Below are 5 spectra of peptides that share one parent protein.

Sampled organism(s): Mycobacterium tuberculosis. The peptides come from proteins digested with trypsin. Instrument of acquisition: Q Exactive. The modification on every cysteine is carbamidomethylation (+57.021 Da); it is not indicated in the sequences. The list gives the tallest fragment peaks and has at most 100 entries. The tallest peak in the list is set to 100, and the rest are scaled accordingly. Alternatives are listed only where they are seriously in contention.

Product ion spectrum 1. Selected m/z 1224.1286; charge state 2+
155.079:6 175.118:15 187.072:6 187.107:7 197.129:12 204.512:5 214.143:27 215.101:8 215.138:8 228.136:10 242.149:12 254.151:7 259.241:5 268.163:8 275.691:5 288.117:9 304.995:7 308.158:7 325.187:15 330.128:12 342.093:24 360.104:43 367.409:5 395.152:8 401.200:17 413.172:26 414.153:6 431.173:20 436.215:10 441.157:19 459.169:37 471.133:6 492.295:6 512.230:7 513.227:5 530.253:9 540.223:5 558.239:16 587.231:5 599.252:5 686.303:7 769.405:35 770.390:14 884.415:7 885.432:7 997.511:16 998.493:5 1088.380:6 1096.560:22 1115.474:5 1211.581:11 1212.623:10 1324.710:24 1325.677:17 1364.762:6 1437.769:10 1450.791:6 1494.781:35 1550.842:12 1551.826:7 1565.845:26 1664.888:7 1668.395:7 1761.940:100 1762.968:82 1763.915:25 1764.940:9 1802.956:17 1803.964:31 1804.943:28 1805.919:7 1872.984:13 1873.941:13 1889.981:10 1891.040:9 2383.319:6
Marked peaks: y16 1761.940, b3 360.104, b4 459.169, y6 769.405, y13 1494.781, y14 1565.845, b3-H2O 342.093, y11 1324.710, y9 1096.560, a4 431.173, b4-H2O 441.157, y8 997.511, b5 558.239, internal-VQP 325.187, y1 175.118, y17-NH3 1872.984, internal-AGI 242.149, internal-DDV 330.128, internal-PV 197.129, y12 1437.769, y17 1889.981, internal-VQ 228.136, internal-PVA 268.163, internal-DV 215.101, y7 884.415, internal-DV-CO 187.107, y15 1664.888, b6 686.303, y4 492.295, b5-H2O 540.223
Top hit: EDDVVQPVAGILDVLDNYAFVR, probability 0.99

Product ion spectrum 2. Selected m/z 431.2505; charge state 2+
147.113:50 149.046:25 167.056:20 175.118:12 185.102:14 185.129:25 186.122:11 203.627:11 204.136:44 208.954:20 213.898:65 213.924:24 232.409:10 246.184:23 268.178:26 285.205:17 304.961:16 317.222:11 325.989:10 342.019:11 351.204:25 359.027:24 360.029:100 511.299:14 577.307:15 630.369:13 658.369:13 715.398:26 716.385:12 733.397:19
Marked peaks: y1 147.113, y2 204.136, b2-NH3 268.178, b6 715.398, y3 351.204, y6 733.397, b2 285.205, y5 577.307, b4 511.299, b5 658.369, y6-NH3 716.385, y2-H2O 186.122
Top hit: KRPEFGK, probability 0.99

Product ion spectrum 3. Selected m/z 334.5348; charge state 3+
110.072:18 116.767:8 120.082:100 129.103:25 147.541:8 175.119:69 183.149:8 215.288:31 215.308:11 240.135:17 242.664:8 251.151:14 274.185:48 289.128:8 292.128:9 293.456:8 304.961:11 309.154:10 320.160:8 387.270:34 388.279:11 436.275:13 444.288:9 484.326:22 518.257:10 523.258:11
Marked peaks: F immonium 120.082, y1 175.119, y2 274.185, y3 387.270, y4 484.326, b2-NH3 240.135, y4²⁺ 242.664
Top hit: QKFNPLVR, probability 0.98

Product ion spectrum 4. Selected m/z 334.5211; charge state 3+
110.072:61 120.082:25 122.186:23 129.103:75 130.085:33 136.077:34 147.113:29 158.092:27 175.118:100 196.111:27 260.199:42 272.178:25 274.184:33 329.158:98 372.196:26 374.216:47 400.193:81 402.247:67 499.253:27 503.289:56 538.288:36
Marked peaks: y1 175.118, b3 329.158, b4 400.193, y4 402.247, y5 503.289, y2 274.184, y1-NH3 158.092, b5 499.253, a4 372.196
Top hit: RGDAVTGAVR, probability 0.99

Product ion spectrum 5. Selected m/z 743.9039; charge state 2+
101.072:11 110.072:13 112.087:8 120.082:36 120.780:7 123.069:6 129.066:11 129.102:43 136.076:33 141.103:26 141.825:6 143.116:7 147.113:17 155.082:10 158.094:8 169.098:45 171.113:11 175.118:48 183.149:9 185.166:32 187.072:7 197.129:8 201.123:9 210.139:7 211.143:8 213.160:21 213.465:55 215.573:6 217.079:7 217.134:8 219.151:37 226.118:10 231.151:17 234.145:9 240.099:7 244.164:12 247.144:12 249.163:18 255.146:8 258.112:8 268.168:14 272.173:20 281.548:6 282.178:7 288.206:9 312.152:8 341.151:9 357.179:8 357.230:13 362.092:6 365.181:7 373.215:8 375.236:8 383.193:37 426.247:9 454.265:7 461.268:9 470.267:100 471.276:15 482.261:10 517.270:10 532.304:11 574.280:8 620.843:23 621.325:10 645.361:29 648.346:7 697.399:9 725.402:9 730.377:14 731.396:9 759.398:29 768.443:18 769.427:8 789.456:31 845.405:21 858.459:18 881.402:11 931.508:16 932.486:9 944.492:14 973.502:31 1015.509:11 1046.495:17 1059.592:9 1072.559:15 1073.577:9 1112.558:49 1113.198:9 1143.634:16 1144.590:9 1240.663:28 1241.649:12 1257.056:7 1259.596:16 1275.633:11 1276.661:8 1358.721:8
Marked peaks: y1-H2O 129.102, a2 219.151, F immonium 120.082, y9 973.502, y7 759.398, y6 645.361, y12 1240.663, y12²⁺ 620.843, y1 147.113, y11 1143.634, y10 1072.559, b2 247.144, R-NH3 immonium 112.087
Top hit: VFPAVDVNPSGTRK, probability 0.99

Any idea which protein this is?
Transcription termination factor Rho (rho, P9WHF3).

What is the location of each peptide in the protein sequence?
EDDVVQPVAGILDVLDNYAFVR (219-240), RGDAVTGAVR (265-274), QKFNPLVR (286-293), KRPEFGK (307-313), VFPAVDVNPSGTRK (529-542).

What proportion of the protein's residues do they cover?
The protein has 602 residues and they cover 61 of them (10%).